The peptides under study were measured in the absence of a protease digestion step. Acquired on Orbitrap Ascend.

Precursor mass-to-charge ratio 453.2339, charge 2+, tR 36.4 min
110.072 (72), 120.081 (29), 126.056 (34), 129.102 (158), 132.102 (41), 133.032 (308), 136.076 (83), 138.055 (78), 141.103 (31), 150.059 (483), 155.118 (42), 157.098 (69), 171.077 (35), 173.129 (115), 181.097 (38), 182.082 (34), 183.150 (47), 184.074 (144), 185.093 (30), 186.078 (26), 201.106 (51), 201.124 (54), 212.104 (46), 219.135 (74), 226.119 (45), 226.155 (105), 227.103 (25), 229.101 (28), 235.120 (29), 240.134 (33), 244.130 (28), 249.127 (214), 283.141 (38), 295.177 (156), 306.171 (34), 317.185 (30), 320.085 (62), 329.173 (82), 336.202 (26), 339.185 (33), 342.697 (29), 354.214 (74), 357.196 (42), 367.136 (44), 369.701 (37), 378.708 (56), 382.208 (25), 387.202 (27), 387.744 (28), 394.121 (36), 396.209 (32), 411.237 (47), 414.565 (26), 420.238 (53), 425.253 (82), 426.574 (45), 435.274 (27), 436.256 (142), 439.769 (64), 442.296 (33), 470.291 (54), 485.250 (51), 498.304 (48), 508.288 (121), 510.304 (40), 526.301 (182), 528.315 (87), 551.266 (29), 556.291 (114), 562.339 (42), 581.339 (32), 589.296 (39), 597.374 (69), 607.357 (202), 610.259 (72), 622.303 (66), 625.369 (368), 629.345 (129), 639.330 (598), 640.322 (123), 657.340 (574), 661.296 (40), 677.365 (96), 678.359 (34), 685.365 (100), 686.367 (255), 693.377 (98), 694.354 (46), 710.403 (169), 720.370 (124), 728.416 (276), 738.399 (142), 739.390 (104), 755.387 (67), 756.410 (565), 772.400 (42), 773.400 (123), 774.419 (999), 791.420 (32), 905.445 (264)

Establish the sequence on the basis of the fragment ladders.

The neutral mass is 904.453 Da for the 2+ precursor at m/z 453.2339.

y fragments, read from the C-terminus, starting with one water and one proton (19.018):
y1 150.059: +131.041 = M
y2 249.127: +99.068 = V
y(n) 677.365: +428.238 = an open gap
y(n) 774.419: +97.054 = P
From the end of the y ladder to the whole peptide (MH+): 131.04 = M

b ladder as read from the N-terminus, with a proton (1.007) as the base:
b2 229.101: +228.094 = a gap that may be D + L/I, or E + V, or M + P, or N + N (this step gives no order)
b3 357.196: +128.095 = K
b4 485.250: +128.054 = Q
b5 556.291: +71.041 = A
b6 657.340: +101.049 = T
b7 756.410: +99.070 = V
Step from the last b ion to MH+ less water: 131.04 = M

The matched sequence, MPKQATVM, has a theoretical mass of 904.451 Da.

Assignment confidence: 99%
Fragment assignments:
y1	150.059
int. TV-CO	173.129
a2	201.106
int. TV	201.124
int. PK	226.155
b2	229.101
y2	249.127
b6 2+	329.173
y6 2+	339.185
int. PKQ	354.214
b3	357.196
b7-H2O 2+	369.701
b7 2+	378.708
int. PKQA	425.253
b4	485.250
int. PKQAT	526.301
b5	556.291
int. PKQATV	625.369
a6	629.345
b6-H2O	639.330
b6	657.340
y6	677.365
a7	728.416
b7-H2O	738.399
b7	756.410
y7	774.419